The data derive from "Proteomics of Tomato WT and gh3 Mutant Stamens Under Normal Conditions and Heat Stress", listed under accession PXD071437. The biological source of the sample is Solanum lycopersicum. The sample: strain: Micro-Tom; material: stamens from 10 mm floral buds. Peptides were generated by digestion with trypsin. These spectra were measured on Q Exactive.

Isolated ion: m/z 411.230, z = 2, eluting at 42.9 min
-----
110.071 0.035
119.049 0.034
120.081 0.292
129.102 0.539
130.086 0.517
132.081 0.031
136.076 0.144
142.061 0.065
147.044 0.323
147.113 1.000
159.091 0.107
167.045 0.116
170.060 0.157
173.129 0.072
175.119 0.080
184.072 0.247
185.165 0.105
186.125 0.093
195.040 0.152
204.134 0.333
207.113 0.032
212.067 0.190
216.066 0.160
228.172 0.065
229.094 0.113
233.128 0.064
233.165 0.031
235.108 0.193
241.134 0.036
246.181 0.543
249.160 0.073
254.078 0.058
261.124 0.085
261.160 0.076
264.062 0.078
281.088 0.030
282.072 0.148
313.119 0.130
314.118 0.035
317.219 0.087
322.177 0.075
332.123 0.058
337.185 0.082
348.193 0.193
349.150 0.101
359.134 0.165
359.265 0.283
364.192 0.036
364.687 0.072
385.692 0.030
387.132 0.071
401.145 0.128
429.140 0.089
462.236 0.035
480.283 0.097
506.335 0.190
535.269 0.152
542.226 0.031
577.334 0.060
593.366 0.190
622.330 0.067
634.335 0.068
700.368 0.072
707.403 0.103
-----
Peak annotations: {"y1 +K": 147.11, "y2 +V": 246.18, "y3 +L": 359.27, "y4 +F": 506.34, "y5 +S": 593.37, "y6 +N": 707.40, "b2 +NN": 229.09, "y1-H2O": 129.10, "y1-NH3": 130.09, "y2-H2O": 228.17, "b2-NH3": 212.07, "internal SFL": 348.19, "internal NSF": 349.15, "internal NSFL": 462.24, "imm F": 120.08}
Shortlist:
* NNSFLVK: confident
Modified residues: none
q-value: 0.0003
Order not fixed by the main ion series: none